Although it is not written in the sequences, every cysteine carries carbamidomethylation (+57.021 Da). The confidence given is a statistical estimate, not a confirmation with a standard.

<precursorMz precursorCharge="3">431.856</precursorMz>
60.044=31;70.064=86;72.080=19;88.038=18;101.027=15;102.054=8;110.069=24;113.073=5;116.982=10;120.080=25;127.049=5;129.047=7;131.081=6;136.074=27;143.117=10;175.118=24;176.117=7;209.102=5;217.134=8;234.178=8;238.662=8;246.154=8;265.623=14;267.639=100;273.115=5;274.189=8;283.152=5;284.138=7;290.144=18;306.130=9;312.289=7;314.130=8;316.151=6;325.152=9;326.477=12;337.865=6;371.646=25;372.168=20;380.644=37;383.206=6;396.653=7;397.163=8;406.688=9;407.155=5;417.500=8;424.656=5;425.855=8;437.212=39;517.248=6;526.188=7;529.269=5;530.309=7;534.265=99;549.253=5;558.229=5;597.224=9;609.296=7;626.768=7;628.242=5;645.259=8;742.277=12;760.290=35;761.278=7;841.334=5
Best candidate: YAHGESDPFDR
Conf.: 0.99
Runners-up: -
PTMs: none | Chemical formula: C56H76N16O20 | Calculated monoisotopic mass: 1292.5422 Da | Backbone bonds with an ion: 7 of 10 | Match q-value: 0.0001 | Protein match: 4Fe-4S dicluster domain-containing protein (hdrD, I3R150) | Precursor neutral mass: 1292.546 Da | Order taken from the database: Y1-H3, G4-E5
Assignments: 175.118 [y1]; 290.144 [y2]; 437.212 [y3]; 534.265 [y4]; 267.639 [y4^2+]; 325.152 [y5^2+]; 372.168 [b3]; 558.229 [b5]; 645.259 [b6]; 760.290 [b7]; 380.644 [b7^2+]; 273.115 [y2-17]; 517.248 [y4-17]; 316.151 [y5-18^2+]; 314.130 [b6-18^2+]; 742.277 [b7-18]; 371.646 [b7-18^2+]; 425.855 [precursor-18^3+]; 209.102 [int(AH)]; 60.044 [imm S]; 70.064 [imm P]; 88.038 [imm D]; 102.054 [imm E]; 110.069 [imm H]; 120.080 [imm F]; 136.074 [imm Y]

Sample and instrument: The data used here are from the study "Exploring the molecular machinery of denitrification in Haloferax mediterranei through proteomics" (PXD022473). Origin (species): Haloferax mediterranei ATCC 33500. Conditions of this sample: strain: R-4 (ATCC 33500); material: membrane fraction (detergent micelles); genotype: wild type; treatment: anaerobic with 50 mM nitrate (denitrifying); time: 6 days anaerobic incubation; medium: 20% salt water with 0.5% yeast extract; extract: Triton X-100 solubilised membrane proteins; method: reversed-phase peptide LC, positive ESI QTOF, Auto MS/MS. Protease for the digest: trypsin. Tandem mass spectra were obtained by CID.